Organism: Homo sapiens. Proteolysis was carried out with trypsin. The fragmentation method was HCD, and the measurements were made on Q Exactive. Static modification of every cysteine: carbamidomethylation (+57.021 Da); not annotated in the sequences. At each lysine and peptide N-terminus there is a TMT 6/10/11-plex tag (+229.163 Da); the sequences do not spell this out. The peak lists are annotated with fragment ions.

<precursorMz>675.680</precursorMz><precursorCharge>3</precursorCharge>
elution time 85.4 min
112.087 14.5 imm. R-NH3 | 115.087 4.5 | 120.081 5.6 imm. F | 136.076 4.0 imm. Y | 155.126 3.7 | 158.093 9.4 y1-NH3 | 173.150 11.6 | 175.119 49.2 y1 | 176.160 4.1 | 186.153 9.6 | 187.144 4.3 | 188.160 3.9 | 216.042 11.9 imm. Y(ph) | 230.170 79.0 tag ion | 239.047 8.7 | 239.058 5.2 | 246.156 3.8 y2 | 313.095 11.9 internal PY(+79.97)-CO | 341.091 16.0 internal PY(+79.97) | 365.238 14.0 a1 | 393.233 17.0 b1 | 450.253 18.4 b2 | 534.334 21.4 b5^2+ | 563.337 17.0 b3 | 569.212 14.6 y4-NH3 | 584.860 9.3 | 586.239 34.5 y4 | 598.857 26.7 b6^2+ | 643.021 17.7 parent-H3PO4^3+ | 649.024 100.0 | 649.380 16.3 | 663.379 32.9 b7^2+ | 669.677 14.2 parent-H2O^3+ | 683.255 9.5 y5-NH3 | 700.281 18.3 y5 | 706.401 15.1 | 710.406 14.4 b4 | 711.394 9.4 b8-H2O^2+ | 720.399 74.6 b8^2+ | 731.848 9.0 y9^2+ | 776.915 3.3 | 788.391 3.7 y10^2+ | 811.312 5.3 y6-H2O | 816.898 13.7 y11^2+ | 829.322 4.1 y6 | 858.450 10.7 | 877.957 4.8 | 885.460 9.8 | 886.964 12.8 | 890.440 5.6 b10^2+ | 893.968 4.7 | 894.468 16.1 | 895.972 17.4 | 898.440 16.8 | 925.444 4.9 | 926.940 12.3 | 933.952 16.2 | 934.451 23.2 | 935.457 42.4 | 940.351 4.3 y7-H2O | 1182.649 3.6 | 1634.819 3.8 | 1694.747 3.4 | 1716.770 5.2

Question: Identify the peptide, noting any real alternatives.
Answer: YGLFKEENPY(+79.97)AR, 99%

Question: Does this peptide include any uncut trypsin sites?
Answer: 1, located after K5.